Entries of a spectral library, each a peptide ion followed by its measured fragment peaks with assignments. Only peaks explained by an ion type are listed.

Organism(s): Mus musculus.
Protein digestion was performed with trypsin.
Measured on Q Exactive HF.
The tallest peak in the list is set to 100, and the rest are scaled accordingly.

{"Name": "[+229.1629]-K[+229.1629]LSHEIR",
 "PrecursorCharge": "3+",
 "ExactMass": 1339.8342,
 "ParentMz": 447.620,
 "peakList": {"102.056": [5, "immonium E"],"110.072": [74, "immonium H"],"112.088": [6, "immonium R-NH3"],"157.109": [3, "y1-H2O"],"158.093": [19, "y1-NH3"],"175.119": [100, "y1"],"225.099": [6, "int(SH)"],"230.171": [64, "tag ion"],"252.145": [5, "y6+++"],"267.109": [10, "int(HE)"],"288.204": [61, "y2"],"294.218": [6, "b1++"],"338.182": [4, "int(LSH)"],"350.761": [4, "b2++"],"354.142": [5, "int(SHE)"],"394.276": [33, "b3++"],"417.246": [4, "y3"],"462.805": [22, "b4++"],"467.227": [4, "int(LSHE)"],"527.329": [10, "b5++"],"554.303": [6, "y4"],"587.426": [4, "b1"],"641.337": [10, "y5"],"700.514": [3, "b2"],"754.426": [9, "y6"]}}
Probability: 0.99

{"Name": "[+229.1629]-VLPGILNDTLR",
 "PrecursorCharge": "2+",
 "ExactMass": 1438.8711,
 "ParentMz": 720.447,
 "peakList": {"112.087": [4, "immonium R-NH3"],"158.093": [6, "y1-NH3"],"175.119": [28, "y1"],"230.171": [100, "tag ion"],"268.166": [9, "int(LPG)"],"288.204": [5, "y2"],"301.244": [23, "a1"],"329.239": [42, "b1"],"381.250": [4, "int(LPGI)"],"389.251": [19, "y3"],"414.329": [4, "a2"],"442.323": [22, "b2"],"596.400": [10, "b4"],"610.321": [4, "int(PGILND)"],"681.485": [4, "a5"],"709.482": [10, "b5"],"731.403": [4, "y6"],"901.508": [6, "y8"],"998.566": [26, "y9"],"1111.649": [10, "y10"]}}
Probability: 0.99

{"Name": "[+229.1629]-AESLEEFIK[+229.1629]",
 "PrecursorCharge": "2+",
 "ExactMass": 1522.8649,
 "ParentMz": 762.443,
 "peakList": {"102.056": [6, "immonium E"],"120.081": [17, "immonium F"],"201.124": [4, "int(SL)"],"230.171": [100, "tag ion"],"259.092": [4, "int(EE)"],"273.213": [21, "a1"],"301.208": [23, "b1"],"376.277": [49, "y1"],"402.256": [15, "a2"],"406.162": [3, "int(EEF)"],"430.251": [35, "b2"],"459.210": [3, "int(ESLE)"],"489.288": [9, "a3"],"489.361": [19, "y2"],"499.273": [4, "b3-H2O"],"517.284": [32, "b3"],"602.374": [12, "a4"],"612.356": [4, "b4-H2O"],"630.367": [21, "b4"],"636.430": [18, "y3"],"731.415": [7, "a5"],"759.411": [39, "b5"],"765.471": [11, "y4"],"860.457": [12, "a6"],"888.454": [49, "b6"],"894.516": [9, "y5"],"1035.524": [22, "b7"],"1094.639": [6, "y7"],"1148.602": [7, "b8"],"1223.668": [4, "y8"]}}
Probability: 0.99

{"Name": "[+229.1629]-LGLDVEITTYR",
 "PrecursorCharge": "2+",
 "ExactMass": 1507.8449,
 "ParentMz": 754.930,
 "peakList": {"102.056": [10, "immonium E"],"112.088": [5, "immonium R-NH3"],"136.076": [28, "immonium Y"],"158.093": [9, "y1-NH3"],"175.119": [27, "y1"],"230.171": [100, "tag ion"],"315.260": [8, "a1"],"321.156": [5, "y2-NH3"],"343.255": [8, "b1"],"400.275": [6, "b2"],"628.389": [21, "b4"],"653.363": [6, "y5"],"727.458": [6, "b5"],"856.501": [18, "b6"],"881.475": [15, "y7"],"1166.604": [6, "y10"]}}
Probability: 0.99

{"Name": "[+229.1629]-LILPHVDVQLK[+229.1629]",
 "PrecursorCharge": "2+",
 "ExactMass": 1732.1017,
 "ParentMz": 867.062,
 "peakList": {"110.072": [19, "immonium H"],"183.149": [4, "int(LP-CO)"],"207.124": [5, "int(PH-CO)"],"209.140": [4, "int(HV-CO)"],"211.145": [3, "int(LP)"],"230.171": [100, "tag ion"],"235.119": [36, "int(PH)"],"237.135": [5, "int(HV)"],"315.260": [31, "a1"],"334.188": [6, "int(PHV)"],"343.255": [93, "b1"],"348.203": [3, "int(LPH)"],"352.162": [5, "int(HVD)"],"376.276": [35, "y1"],"428.344": [17, "a2"],"449.215": [17, "int(PHVD)"],"456.339": [94, "b2"],"489.361": [20, "y2"],"509.320": [7, "b7++"],"541.429": [9, "a3"],"548.283": [7, "int(PHVDV)"],"569.424": [54, "b3"],"600.391": [6, "y3-NH3"],"617.420": [19, "y3"],"716.489": [26, "y4"],"775.541": [4, "a5"],"803.537": [8, "b5"],"831.516": [23, "y5"],"930.585": [15, "y6"],"1017.631": [7, "b7"],"1067.646": [8, "y7"],"1164.698": [24, "y8"],"1277.782": [3, "y9"]}}
Probability: 0.99

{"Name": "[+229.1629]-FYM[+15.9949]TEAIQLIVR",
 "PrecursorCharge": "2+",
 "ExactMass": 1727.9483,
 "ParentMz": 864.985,
 "peakList": {"101.072": [7, "immonium Q"],"102.056": [3, "immonium E"],"112.087": [3, "immonium R-NH3"],"120.081": [8, "immonium F"],"136.076": [5, "immonium Y"],"158.093": [4, "y1-NH3"],"175.119": [24, "y1"],"230.171": [100, "tag ion"],"257.161": [5, "y2-NH3"],"274.188": [5, "y2"],"313.187": [3, "int(AIQ)"],"349.244": [30, "a1"],"355.234": [4, "int(IQL)"],"377.239": [26, "b1"],"512.308": [33, "a2"],"540.304": [12, "b2"],"623.341": [4, "b3-CH4SO"],"812.537": [13, "y7"],"832.985": [21, "prec-CH4SO++"],"853.432": [14, "b5-CH4SO"],"917.428": [3, "b5"],"924.469": [18, "b6-CH4SO"],"941.581": [20, "y8"],"988.466": [5, "b6"],"1037.552": [10, "b7-CH4SO"],"1042.627": [8, "y9"],"1125.663": [10, "y10-CH4SO"],"1165.611": [7, "b8-CH4SO"],"1288.730": [11, "y11-CH4SO"]}}
Probability: 0.99